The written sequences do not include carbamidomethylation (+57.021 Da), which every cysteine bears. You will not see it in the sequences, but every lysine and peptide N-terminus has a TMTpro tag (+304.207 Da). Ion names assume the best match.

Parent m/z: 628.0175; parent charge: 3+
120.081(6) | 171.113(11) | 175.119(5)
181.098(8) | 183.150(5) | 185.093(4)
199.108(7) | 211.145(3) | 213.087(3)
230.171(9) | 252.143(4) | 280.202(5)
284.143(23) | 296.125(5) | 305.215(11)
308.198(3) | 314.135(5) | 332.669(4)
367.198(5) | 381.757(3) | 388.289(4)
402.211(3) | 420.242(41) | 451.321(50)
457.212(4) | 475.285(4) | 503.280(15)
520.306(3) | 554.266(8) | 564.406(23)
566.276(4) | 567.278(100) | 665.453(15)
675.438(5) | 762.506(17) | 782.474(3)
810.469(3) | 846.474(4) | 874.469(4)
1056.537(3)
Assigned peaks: 451.321 y1; 564.406 y2; 665.453 y3; 762.506 y4; 381.757 y4^2+; 420.242 b1; 567.278 b2; 874.469 b5; 503.280 b2-CH4SO; 810.469 b5-CH4SO; 1056.537 b7-CH4SO; 846.474 a5; 171.113 PT-CO internal; 181.098 PT-H2O internal; 183.150 PL-CO internal; 185.093 DP-CO internal; 199.108 PT internal; 211.145 PL internal; 213.087 DP internal; 296.125 DPT-H2O internal; 308.198 PPL internal; 314.135 DPT internal; 457.212 PLMD internal; 554.266 PPLMD internal; 305.215 tag ion
Sequences that fit:
- DM(+15.99)PPLMDPTLK (prob. 99%)
Mods: oxidation on M2; Chemical formula: C71[13C]14H142N14[15N]4O24S2; Calculated monoisotopic mass: 1881.0237 Da; Cleavages seen: 7 of 10; Source protein: glutathione transferase (Gstt3, A0A8I6GKZ0); Precursor neutral mass: 1881.031 Da

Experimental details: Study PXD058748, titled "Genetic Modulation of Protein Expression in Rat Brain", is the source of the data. Organism of origin: Rattus norvegicus. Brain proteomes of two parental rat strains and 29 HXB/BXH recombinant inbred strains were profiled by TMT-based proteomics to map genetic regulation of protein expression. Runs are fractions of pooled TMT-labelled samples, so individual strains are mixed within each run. Experimental condition: material: whole brain. Proteins were subjected to digestion with trypsin. The spectra come from Orbitrap Fusion, and fragmentation was by HCD.